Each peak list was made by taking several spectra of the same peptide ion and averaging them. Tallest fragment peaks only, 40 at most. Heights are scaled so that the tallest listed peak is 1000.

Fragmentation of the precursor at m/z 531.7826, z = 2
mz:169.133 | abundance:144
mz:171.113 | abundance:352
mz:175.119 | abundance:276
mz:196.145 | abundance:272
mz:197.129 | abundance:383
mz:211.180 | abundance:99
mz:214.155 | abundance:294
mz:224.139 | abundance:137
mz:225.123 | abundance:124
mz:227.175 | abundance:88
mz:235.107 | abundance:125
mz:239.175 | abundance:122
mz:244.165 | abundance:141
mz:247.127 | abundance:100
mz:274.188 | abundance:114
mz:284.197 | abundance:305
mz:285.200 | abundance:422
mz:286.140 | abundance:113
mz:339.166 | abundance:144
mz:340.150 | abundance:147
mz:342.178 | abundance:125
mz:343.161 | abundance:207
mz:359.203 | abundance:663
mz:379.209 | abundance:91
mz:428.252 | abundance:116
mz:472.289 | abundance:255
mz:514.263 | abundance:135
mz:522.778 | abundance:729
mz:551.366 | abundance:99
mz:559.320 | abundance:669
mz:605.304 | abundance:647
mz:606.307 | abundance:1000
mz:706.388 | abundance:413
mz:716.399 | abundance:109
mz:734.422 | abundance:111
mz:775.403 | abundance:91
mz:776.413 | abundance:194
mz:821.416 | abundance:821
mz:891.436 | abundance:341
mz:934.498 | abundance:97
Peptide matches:
1) QLDFSLPSR 99%
PTMs: none
Formula: C47H75N13O15
Calculated monoisotopic mass: 1061.5506 Da
Matched intensity: 46%
Protein match: Threonine--tRNA ligase (thrS, P0A8M3)
Position in protein: 484-492
Species: Escherichia coli
Order taken from the database: P7-S8
Fragment ions:
ion	m/z
y1	175.119
y3	359.203
y4	472.289
y5	559.320
y6	706.388
y7	821.416
y8	934.498
y3-NH3	342.178
b2-H2O	224.139
b2-NH3	225.123
b3-H2O	339.166
b3-NH3	340.150
a2	214.155
p-H2O++	522.778
int. FS	235.107

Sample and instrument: The sample was obtained from Escherichia coli. Peptides were fragmented with HCD.